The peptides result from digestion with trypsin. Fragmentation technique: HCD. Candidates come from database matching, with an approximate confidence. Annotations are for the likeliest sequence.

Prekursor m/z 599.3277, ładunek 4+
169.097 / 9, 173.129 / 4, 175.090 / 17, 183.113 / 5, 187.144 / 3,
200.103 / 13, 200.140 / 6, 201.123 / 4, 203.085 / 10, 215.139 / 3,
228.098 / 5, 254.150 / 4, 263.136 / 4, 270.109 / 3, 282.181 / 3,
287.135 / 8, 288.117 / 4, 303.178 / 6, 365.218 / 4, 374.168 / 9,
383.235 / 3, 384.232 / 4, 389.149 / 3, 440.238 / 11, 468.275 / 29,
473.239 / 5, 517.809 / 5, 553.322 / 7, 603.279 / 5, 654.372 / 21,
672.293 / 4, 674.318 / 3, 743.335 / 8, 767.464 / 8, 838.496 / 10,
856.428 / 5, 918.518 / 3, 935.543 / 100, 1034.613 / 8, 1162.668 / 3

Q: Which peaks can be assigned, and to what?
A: 169.097 -> int(PA), 173.129 -> int(SI-28), 175.090 -> a2, 183.113 -> int(SI-18), 187.144 -> int(TL-28), 200.103 -> int(AQ), 201.123 -> int(SI), 203.085 -> b2, 215.139 -> int(TL), 270.109 -> int(ADT-18), 282.181 -> int(PAI), 287.135 -> int(SAQ), 288.117 -> int(ADT), 303.178 -> y3, 374.168 -> int(SSAQ), 384.232 -> y7^2, 389.149 -> b4, 440.238 -> y4, 468.275 -> y9^2, 517.809 -> y10^2, 553.322 -> y5, 603.279 -> b6, 654.372 -> y6, 674.318 -> b7, 743.335 -> b8-18, 838.496 -> y8, 856.428 -> b9-18, 918.518 -> y9-17, 935.543 -> y9, 1034.613 -> y10, 1162.668 -> y11

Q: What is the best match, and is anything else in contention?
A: AMADTLASILSSAQVPAITIHGAR
Confidence: firm

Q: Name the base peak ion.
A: m/z 935.543 is due to y9, that is, the last 9 residues (PAITIHGAR), charge 1+.

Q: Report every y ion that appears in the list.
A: y3, y4, y5, y6, y7, y8, y9, y10 and y11.

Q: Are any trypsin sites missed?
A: No, none.